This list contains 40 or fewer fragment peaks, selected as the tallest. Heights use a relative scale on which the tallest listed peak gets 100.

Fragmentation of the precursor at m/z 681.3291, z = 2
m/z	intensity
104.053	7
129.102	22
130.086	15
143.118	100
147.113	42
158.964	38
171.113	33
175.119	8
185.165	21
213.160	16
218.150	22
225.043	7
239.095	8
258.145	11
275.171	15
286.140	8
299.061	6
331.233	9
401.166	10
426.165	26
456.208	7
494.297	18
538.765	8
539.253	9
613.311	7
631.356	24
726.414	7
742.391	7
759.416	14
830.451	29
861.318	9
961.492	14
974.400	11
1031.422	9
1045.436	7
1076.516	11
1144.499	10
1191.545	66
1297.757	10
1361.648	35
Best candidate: GIDDMAQHYLAK
Assignment confidence: secure
Modified residues: none
Elemental formula: C59H92N16O19S
Calculated mass: 1360.6445 Da
Error: -0.7 ppm
Intensity explained: 71%
From protein: Thermosome subunit (ths, A0A2K5ANY4)
Neutral mass: 1360.644 Da
Explained peaks: 147.11 (y1), 218.15 (y2), 331.23 (y3), 494.30 (y4), 631.36 (y5), 759.42 (y6), 830.45 (y7), 961.49 (y8), 1076.52 (y9), 538.77 (y9^2), 1191.55 (y10), 171.11 (b2), 286.14 (b3), 401.17 (b4), 1031.42 (b9), 1144.50 (b10), 129.10 (y1-18), 130.09 (y1-17), 742.39 (y6-17), 143.12 (a2), 258.15 (a3), 1361.65 (parent), 104.05 (immonium M)

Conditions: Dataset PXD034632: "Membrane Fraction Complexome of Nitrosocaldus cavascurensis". Biological source: Candidatus Nitrosocaldus cavascurensis. Sample details: material: cell membrane fraction; medium: freshwater medium with 1 mM ammonium chloride and 1 mM pyruvate; setting: bioreactor batch culture at 68 °C, pH 7.0; extract: n-dodecyl-beta-D-maltoside solubilized membrane proteins, blue-native PAGE gel bands. Enzyme used for proteolysis: trypsin. Mass spectrometer: Q Exactive HF. Where isotope peaks gave a fragment's charge, it was converted to its singly charged m/z.